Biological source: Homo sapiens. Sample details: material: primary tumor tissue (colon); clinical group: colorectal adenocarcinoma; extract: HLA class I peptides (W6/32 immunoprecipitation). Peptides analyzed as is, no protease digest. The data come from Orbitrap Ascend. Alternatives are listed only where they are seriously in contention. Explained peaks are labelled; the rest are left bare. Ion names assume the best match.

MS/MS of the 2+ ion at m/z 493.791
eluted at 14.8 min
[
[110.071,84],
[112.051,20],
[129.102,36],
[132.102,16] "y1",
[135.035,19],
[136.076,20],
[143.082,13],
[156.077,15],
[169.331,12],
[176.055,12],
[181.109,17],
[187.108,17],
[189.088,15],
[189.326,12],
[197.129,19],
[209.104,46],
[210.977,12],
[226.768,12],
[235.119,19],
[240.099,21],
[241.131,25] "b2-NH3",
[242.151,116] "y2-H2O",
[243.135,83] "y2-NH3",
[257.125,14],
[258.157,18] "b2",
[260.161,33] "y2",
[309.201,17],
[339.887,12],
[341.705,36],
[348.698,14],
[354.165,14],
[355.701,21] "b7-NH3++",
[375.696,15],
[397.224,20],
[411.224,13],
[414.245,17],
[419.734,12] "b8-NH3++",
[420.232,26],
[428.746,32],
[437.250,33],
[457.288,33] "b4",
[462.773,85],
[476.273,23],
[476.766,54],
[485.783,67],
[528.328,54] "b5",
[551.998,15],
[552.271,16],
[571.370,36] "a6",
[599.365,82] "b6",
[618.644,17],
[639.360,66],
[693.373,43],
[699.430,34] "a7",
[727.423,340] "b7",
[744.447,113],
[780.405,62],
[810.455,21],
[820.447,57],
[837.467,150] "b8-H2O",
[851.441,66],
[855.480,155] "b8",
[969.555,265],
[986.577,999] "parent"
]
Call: TRKAAAQQL
ID confidence: firm, 99%
Modifications: none | Intensity explained: 57% | Cleavages seen: 6 of 8 | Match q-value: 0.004 | From protein: TATA-binding protein-associated factor 172 (BTAF1, O14981) | Residues: 21-29 | Species: Homo sapiens | Observed mass: 985.567 Da | Order not fixed by the main ion series: T1-R2, K3-A4